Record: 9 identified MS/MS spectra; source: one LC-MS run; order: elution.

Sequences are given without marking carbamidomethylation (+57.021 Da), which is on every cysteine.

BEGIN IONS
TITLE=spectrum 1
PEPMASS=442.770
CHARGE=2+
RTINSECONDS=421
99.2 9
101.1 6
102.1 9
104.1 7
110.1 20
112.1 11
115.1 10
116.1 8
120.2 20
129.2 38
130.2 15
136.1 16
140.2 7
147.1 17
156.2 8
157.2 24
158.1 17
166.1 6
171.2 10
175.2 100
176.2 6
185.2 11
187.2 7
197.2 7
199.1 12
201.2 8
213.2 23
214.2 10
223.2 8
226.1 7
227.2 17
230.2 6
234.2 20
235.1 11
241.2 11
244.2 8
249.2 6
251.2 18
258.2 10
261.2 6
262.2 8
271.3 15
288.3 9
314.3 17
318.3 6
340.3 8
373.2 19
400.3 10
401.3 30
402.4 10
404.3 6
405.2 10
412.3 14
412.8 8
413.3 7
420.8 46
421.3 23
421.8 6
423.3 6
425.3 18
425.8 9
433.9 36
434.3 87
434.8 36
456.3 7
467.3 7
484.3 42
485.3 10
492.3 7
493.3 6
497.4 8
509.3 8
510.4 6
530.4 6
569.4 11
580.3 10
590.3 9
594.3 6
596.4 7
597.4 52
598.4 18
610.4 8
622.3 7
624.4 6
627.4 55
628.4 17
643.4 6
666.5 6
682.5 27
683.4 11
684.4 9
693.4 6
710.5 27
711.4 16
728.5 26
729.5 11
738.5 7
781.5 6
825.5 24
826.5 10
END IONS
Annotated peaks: 175.2: y(1) +R, 288.3: y(2) +I, 401.3: y(3) +I, 530.4: y(4) +E, 627.4: y(5) +P, 314.3: y(5) 2+, 728.5: y(6) +T, 258.2: b(2) +RT, 484.3: b(4) +PE, 597.4: b(5) +I, 710.5: b(6) +I, 157.2: y(1)-H2O, 610.4: y(5)-NH3, 241.2: b(2)-NH3, 467.3: b(4)-NH3, 580.3: b(5)-NH3, 693.4: b(6)-NH3, 129.2: a(1), 230.2: a(2), 456.3: a(4), 433.9: prec-H2O 2+, 402.4: y(3) isotope, 485.3: b(4) isotope, 598.4: b(5) isotope, 628.4: y(5) isotope, 729.5: y(6) isotope
Sequence: RTPEIIR
Assignment confidence: near certain, 99%
Calculated monoisotopic mass: 883.5240 Da

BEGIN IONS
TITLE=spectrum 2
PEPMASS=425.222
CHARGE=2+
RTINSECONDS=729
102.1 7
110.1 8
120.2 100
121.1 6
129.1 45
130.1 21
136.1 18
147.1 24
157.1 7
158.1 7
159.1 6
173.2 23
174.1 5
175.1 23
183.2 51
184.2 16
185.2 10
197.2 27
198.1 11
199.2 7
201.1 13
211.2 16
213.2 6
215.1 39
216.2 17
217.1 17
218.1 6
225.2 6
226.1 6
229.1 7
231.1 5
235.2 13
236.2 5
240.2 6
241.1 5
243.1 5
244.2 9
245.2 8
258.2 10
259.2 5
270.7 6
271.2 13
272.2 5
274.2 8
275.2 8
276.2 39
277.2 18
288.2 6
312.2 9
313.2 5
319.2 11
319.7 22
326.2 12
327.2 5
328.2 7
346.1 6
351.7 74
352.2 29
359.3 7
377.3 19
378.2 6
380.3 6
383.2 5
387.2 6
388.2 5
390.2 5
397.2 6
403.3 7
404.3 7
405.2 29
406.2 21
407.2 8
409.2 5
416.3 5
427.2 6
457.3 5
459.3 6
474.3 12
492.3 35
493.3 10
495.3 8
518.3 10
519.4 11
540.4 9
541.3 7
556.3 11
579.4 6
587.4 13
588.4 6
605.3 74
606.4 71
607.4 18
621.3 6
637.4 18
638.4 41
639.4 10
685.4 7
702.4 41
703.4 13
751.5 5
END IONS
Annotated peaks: 147.1: y(1) +K, 276.2: y(2) +E, 377.3: y(3) +T, 492.3: y(4) +D, 605.3: y(5) +I, 702.4: y(6) +P, 351.7: y(6) 2+, 129.1: y(1)-H2O, 258.2: y(2)-H2O, 474.3: y(4)-H2O, 587.4: y(5)-H2O, 556.3: b(5)-H2O, 217.1: a(2), 378.2: y(3) isotope, 493.3: y(4) isotope
Sequence: FPIDTEK
Assignment confidence: near certain, 99%
Calculated monoisotopic mass: 848.4280 Da

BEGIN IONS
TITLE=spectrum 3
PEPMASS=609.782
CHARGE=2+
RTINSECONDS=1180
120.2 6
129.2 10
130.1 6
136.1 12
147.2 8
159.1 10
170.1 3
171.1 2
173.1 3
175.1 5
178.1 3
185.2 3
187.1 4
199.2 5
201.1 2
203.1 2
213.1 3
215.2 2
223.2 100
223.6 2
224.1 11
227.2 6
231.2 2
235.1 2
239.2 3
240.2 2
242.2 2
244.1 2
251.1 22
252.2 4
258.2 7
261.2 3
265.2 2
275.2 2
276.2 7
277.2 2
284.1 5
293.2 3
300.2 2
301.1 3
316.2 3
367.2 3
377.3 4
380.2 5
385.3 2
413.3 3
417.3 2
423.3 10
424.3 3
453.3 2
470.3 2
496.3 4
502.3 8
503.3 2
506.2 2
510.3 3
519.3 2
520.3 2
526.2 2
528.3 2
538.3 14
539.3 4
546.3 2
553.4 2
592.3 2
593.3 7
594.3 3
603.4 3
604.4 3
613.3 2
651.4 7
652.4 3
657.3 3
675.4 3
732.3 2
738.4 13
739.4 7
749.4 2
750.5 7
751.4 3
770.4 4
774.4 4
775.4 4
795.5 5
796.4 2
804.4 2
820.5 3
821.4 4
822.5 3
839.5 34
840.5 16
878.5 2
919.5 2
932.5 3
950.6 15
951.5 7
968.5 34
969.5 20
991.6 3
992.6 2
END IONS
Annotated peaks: 147.2: y(1) +K, 276.2: y(2) +E, 423.3: y(3) +F, 538.3: y(4) +D, 651.4: y(5) +I, 738.4: y(6) +S, 839.5: y(7) +T, 968.5: y(8) +E, 251.1: b(2) +SY, 380.2: b(3) +E, 129.2: y(1)-H2O, 258.2: y(2)-H2O, 821.4: y(7)-H2O, 950.6: y(8)-H2O, 223.2: a(2), 453.3: a(4), 120.2: imm F, 136.1: imm Y, 424.3: y(3) isotope, 539.3: y(4) isotope, 652.4: y(5) isotope, 739.4: y(6) isotope, 840.5: y(7) isotope, 969.5: y(8) isotope
Sequence: SYETSIDFEK
Assignment confidence: near certain, 99%
Calculated monoisotopic mass: 1217.5452 Da

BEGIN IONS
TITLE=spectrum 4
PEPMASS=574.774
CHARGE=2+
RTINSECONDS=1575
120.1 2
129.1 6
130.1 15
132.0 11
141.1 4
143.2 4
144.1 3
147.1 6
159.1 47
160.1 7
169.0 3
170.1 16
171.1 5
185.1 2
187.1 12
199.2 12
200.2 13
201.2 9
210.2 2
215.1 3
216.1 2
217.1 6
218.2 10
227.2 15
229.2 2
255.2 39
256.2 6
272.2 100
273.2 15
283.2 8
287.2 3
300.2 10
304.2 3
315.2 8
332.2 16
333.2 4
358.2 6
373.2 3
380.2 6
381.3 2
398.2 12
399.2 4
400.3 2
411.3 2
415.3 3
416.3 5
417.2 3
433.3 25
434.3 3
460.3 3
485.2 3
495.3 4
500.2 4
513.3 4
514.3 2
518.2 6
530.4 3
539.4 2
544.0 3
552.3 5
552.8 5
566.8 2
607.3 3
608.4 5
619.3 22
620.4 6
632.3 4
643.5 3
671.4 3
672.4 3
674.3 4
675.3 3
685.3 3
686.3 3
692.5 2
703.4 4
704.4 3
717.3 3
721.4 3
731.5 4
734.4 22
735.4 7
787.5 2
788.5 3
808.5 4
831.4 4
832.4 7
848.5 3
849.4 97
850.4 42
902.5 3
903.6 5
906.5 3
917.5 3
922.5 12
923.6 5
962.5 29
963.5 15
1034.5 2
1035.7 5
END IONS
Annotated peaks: 147.1: y(1) +K, 218.2: y(2) +A, 332.2: y(3) +N, 433.3: y(4) +T, 619.3: y(5) +W, 734.4: y(6) +D, 849.4: y(7) +D, 962.5: y(8) +I, 300.2: b(2) +WI, 530.4: b(4) +DD, 129.1: y(1)-H2O, 130.1: y(1)-NH3, 200.2: y(2)-H2O, 315.2: y(3)-NH3, 717.3: y(6)-NH3, 831.4: y(7)-H2O, 832.4: y(7)-NH3, 398.2: b(3)-NH3, 272.2: a(2), 399.2: b(3)-NH3 isotope, 434.3: y(4) isotope, 620.4: y(5) isotope, 735.4: y(6) isotope, 850.4: y(7) isotope, 963.5: y(8) isotope
Sequence: WIDDWTNAK
Assignment confidence: near certain, 99%
Calculated monoisotopic mass: 1147.5298 Da

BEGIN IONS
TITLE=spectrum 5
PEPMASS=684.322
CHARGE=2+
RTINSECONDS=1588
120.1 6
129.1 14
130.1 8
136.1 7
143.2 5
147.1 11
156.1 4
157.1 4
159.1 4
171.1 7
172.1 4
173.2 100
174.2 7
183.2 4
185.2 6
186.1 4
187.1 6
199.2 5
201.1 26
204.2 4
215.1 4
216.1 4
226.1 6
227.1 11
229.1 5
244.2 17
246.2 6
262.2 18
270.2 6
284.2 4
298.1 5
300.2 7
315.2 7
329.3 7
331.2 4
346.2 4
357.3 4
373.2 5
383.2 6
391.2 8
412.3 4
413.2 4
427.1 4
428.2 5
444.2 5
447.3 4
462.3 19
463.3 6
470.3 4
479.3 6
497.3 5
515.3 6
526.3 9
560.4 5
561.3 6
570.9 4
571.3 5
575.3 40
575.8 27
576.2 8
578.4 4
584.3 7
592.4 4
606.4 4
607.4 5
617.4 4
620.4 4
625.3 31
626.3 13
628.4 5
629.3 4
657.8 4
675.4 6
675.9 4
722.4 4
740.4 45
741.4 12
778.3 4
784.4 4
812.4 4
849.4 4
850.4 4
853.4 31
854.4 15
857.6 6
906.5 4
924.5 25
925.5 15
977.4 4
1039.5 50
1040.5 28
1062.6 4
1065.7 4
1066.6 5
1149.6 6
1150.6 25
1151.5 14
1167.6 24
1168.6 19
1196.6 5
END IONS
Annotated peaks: 147.1: y(1) +K, 262.2: y(2) +D, 391.2: y(3) +E, 462.3: y(4) +A, 625.3: y(5) +Y, 740.4: y(6) +D, 853.4: y(7) +L, 924.5: y(8) +A, 1039.5: y(9) +D, 1167.6: y(10) +Q, 201.1: b(2) +SI, 329.3: b(3) +Q, 515.3: b(5) +DA, 628.4: b(6) +L, 129.1: y(1)-H2O, 244.2: y(2)-H2O, 373.2: y(3)-H2O, 607.4: y(5)-H2O, 722.4: y(6)-H2O, 1149.6: y(10)-H2O, 1150.6: y(10)-NH3, 575.3: y(10)-H2O 2+, 183.2: b(2)-H2O, 497.3: b(5)-H2O, 173.2: a(2), 136.1: imm Y, 463.3: y(4) isotope, 626.3: y(5) isotope, 741.4: y(6) isotope, 854.4: y(7) isotope, 925.5: y(8) isotope, 1040.5: y(9) isotope, 1151.5: y(10)-NH3 isotope, 1168.6: y(10) isotope
Sequence: SIQDALDYAEDK
Assignment confidence: near certain, 99%
Calculated monoisotopic mass: 1366.6252 Da

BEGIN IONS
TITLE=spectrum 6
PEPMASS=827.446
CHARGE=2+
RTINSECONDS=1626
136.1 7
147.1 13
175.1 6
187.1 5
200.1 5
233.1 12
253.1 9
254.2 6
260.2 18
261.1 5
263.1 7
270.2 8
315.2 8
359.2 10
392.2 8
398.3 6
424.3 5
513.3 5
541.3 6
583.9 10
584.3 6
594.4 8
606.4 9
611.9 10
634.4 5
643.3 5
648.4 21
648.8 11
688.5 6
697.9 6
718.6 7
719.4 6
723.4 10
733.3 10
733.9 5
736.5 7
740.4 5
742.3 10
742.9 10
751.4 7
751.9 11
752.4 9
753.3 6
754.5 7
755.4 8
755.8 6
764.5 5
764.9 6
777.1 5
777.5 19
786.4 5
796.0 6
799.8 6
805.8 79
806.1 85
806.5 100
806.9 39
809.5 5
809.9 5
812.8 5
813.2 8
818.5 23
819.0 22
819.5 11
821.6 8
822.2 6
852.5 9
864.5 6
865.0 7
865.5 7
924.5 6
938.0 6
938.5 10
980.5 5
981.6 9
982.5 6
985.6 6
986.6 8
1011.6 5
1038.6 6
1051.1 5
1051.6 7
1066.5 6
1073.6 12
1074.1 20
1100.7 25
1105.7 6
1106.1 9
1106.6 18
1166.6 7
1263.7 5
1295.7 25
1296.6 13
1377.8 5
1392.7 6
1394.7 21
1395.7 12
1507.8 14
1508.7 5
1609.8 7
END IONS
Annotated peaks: 147.1: y(1) +K, 260.2: y(2) +L, 359.2: y(3) +V, 594.4: b(5), 723.4: b(6) +E, 852.5: b(7) +E, 981.6: b(8) +E, 1038.6: b(9) +G, 1166.6: b(10) +Q, 583.9: b(10) 2+, 1295.7: b(11) +E, 648.4: b(11) 2+, 1394.7: b(12) +V, 1507.8: b(13) +L, 818.5: prec-H2O 2+, 982.5: b(8) isotope, 1296.6: b(11) isotope, 1395.7: b(12) isotope, 1508.7: b(13) isotope
Sequence: RPNLLEEEGQEVLK
Assignment confidence: near certain, 99%
Calculated monoisotopic mass: 1652.8733 Da

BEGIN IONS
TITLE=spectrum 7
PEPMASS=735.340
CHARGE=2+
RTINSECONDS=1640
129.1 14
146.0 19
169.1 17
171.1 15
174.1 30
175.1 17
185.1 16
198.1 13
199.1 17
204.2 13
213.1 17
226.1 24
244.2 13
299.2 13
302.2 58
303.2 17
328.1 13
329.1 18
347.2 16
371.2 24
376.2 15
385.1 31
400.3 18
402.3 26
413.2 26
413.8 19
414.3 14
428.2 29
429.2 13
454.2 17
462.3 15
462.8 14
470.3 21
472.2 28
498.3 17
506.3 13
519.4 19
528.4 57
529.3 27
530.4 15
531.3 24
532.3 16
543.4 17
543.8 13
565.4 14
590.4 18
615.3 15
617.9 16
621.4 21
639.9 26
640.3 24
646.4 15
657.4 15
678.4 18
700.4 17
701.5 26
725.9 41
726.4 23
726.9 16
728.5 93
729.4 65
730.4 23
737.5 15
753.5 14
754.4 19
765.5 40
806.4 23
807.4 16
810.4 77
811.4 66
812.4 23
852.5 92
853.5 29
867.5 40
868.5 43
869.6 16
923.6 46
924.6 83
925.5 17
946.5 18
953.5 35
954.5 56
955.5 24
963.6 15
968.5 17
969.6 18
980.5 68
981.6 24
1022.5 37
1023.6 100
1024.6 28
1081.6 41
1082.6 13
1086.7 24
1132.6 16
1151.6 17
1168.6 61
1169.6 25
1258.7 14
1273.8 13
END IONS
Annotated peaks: 175.1: y(1) +R, 402.3: y(3) +NL, 531.3: y(4) +E, 678.4: y(5) +F, 765.5: y(6) +S, 852.5: y(7) +S, 980.5: y(8) +Q, 1081.6: y(9) +T, 1168.6: y(10) +S, 174.1: b(1) +(ac)-M, 302.2: b(2) +Q, 1151.6: y(10)-NH3, 371.2: b(3)-H2O, 472.2: b(4)-H2O, 146.0: a(1), 462.3: a(4), 590.4: a(5), 725.9: prec-H2O 2+, 853.5: y(7) isotope, 981.6: y(8) isotope, 1082.6: y(9) isotope, 1169.6: y(10) isotope
Sequence: (ac)-MQSTQSSFENLR
Assignment confidence: near certain, 99%
Calculated monoisotopic mass: 1468.6616 Da

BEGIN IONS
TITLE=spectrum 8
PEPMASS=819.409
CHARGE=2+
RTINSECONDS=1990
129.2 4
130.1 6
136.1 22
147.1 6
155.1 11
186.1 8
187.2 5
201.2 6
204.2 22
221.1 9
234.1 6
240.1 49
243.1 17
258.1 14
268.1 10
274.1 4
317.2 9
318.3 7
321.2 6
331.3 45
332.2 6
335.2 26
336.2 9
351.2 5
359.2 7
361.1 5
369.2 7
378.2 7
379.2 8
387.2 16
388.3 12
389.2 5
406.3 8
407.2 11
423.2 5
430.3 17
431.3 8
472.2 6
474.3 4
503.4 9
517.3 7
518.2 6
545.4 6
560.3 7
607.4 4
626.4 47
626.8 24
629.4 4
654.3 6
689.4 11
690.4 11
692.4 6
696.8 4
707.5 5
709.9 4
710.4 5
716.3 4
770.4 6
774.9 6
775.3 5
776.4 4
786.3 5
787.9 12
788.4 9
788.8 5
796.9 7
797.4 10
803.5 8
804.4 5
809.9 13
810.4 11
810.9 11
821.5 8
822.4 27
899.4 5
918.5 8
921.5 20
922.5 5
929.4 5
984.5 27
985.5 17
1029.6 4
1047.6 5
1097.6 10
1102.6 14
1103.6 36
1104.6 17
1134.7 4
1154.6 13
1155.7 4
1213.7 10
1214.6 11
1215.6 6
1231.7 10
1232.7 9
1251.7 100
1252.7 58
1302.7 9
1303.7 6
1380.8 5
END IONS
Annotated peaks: 147.1: y(1) +K, 234.1: y(2) +S, 331.3: y(3) +P, 430.3: y(4) +V, 545.4: y(5) +D, 692.4: y(6) +F, 821.5: y(7) +E, 984.5: y(8) +Y, 1097.6: y(9) +I, 1154.6: y(10) +G, 1251.7: y(11) +P, 626.4: y(11) 2+, 1380.8: y(12) +E, 258.1: b(3) +GSL, 387.2: b(4) +E, 654.3: b(7) +PGI, 129.2: y(1)-H2O, 130.1: y(1)-NH3, 803.5: y(7)-H2O, 240.1: b(3)-H2O, 369.2: b(4)-H2O, 359.2: a(4), 918.5: a(9), 810.4: prec-H2O 2+, 136.1: imm Y, 985.5: y(8) isotope, 1155.7: y(10) isotope, 1252.7: y(11) isotope
Sequence: GSLEPGIYEFDVPSK
Assignment confidence: near certain, 99%
Calculated monoisotopic mass: 1636.7985 Da

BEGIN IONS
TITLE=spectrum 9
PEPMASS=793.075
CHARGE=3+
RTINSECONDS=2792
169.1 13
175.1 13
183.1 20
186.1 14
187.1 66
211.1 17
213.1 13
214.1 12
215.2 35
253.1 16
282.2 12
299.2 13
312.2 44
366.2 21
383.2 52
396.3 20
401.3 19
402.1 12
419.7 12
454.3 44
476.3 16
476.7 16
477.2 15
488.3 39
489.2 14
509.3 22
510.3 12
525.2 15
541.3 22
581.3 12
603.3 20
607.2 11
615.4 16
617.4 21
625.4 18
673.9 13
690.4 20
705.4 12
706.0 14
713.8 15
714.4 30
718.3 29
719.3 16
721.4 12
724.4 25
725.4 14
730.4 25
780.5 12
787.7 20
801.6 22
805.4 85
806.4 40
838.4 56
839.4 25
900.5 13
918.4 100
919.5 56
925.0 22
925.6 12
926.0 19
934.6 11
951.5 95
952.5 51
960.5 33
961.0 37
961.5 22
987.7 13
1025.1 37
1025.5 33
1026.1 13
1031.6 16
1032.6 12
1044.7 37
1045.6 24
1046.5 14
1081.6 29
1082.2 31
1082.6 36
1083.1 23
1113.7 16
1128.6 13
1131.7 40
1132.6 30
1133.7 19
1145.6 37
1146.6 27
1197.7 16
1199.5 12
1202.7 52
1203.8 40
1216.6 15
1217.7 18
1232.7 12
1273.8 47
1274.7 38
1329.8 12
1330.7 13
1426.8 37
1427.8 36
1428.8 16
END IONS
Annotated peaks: 175.1: y(1) +R, 401.3: y(3) +PE, 488.3: y(4) +S, 603.3: y(5) +D, 718.3: y(6) +D, 805.4: y(7) +S, 918.4: y(8) +L, 1031.6: y(9) +L, 1145.6: y(10) +N, 1216.6: y(11) +A, 1426.8: y(13) +PL, 713.8: y(13) 2+, 1131.7: y(21) 2+, 253.1: b(2) +DH, 366.2: b(3) +I, 625.4: b(6) +STA, 724.4: b(7) +V, 838.4: b(8) +N, 419.7: b(8) 2+, 951.5: b(9) +L, 476.3: b(9) 2+, 581.3: b(11) 2+ +PL, 1232.7: b(12) +A, 673.9: b(13) 2+ +N, 730.4: b(14) 2+ +L, 1128.6: y(10)-NH3, 721.4: b(14)-H2O 2+, 489.2: y(4) isotope, 719.3: y(6) isotope, 725.4: b(7) isotope, 806.4: y(7) isotope, 839.4: b(8) isotope, 919.5: y(8) isotope, 952.5: b(9) isotope, 1032.6: y(9) isotope, 1146.6: y(10) isotope, 1427.8: y(13) isotope
Sequence: DHISTAVNLPLANLLSDDSPER
Assignment confidence: near certain, 99%
Calculated monoisotopic mass: 2376.1921 Da

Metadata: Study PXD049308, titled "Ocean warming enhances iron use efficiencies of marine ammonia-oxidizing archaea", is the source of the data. The sample derives from Nitrosopumilus maritimus SCM1. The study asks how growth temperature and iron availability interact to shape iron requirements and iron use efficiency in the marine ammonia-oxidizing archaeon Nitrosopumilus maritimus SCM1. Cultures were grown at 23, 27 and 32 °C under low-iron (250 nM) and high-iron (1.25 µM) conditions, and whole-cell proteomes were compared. The sample: strain: SCM1; material: whole cells; medium: trace metal clean medium with 1 mM ammonia. Peptides were produced with trypsin as the protease. Note that the instrument was Orbitrap Fusion. MS2 resolution: low (0.5 m/z tolerance).